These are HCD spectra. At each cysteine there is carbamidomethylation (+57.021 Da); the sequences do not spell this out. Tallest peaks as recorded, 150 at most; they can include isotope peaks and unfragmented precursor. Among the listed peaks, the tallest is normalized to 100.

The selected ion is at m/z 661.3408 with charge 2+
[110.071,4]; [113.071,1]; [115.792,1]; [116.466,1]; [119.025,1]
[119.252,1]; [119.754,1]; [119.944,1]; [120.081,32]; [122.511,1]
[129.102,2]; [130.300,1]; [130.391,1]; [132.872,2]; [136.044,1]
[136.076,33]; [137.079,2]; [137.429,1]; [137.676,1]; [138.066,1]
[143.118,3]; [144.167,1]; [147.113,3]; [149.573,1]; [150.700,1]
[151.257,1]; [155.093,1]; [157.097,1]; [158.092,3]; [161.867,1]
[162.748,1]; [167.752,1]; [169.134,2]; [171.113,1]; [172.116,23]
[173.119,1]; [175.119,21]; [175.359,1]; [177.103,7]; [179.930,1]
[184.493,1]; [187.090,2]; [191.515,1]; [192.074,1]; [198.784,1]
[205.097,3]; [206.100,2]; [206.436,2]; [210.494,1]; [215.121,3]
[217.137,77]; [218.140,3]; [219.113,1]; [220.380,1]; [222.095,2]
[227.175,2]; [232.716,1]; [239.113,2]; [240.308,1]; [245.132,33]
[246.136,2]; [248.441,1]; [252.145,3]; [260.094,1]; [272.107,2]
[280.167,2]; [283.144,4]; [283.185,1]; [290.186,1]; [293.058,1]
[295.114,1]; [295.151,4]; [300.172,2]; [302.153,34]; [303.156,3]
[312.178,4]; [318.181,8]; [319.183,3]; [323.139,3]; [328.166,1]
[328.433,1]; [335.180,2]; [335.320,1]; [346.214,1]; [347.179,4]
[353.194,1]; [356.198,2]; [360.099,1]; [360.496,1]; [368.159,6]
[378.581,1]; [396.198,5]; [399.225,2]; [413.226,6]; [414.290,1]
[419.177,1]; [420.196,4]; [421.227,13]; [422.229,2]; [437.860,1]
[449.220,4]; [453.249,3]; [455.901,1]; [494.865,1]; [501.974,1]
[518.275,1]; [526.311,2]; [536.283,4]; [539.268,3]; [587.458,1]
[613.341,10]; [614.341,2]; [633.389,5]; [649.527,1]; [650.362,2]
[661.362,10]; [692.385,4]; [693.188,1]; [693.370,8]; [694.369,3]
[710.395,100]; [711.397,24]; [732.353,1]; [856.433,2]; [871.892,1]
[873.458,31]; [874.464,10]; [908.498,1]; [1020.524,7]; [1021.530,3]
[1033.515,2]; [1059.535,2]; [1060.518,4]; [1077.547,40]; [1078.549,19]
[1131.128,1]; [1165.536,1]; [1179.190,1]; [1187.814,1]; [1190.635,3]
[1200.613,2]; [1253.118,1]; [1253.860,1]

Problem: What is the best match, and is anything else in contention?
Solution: {"MLGFYPSITHR": "99%"}

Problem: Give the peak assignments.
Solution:
- y1+, 175.119
- y2+, 312.178
- y3+, 413.226
- y4+, 526.311
- y5+, 613.341
- y6+, 710.395
- y7+, 873.458
- y8+, 1020.524
- y9+, 1077.547
- y10+, 1190.635
- b2+, 245.132
- b3+, 302.153
- b4+, 449.220
- y1-NH3+, 158.092
- y2-NH3+, 295.151
- y3-NH3+, 396.198
- y6-H2O+, 692.385
- y6-NH3+, 693.370
- y7-NH3+, 856.433
- y9-H2O+, 1059.535
- y9-NH3+, 1060.518
- a2+, 217.137
- a4+, 421.227
- int. LG-CO, 143.118
- int. LG, 171.113
- int. GF-CO, 177.103
- int. GF, 205.097
- int. TH, 239.113
- int. LGF, 318.181
- int. GFY, 368.159
- int. PSIT, 399.225
- int. PSITH, 536.283
- immonium H, 110.071
- immonium F, 120.081
- immonium Y, 136.076
- immonium Y 13C, 137.079
- a2+ 13C, 218.140
- b2+ 13C, 246.136
- b3+ 13C, 303.156
- int. LGF 13C, 319.183
- a4+ 13C, 422.229
- y5+ 13C, 614.341
- y6-NH3+ 13C, 694.369
- y6+ 13C, 711.397
- y7+ 13C, 874.464
- y8+ 13C, 1021.530
- y9+ 13C, 1078.549

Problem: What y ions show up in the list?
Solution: y1, y2, y3, y4, y5, y6, y7, y8, y9 and y10.

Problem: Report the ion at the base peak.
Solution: Ion y6+ is the peak at m/z 710.395: the last 6 residues (PSITHR), charge 1+.

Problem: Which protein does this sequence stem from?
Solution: NADH-ubiquinone oxidoreductase chain 5 (MT-ND5, P03915), residues 525 to 535.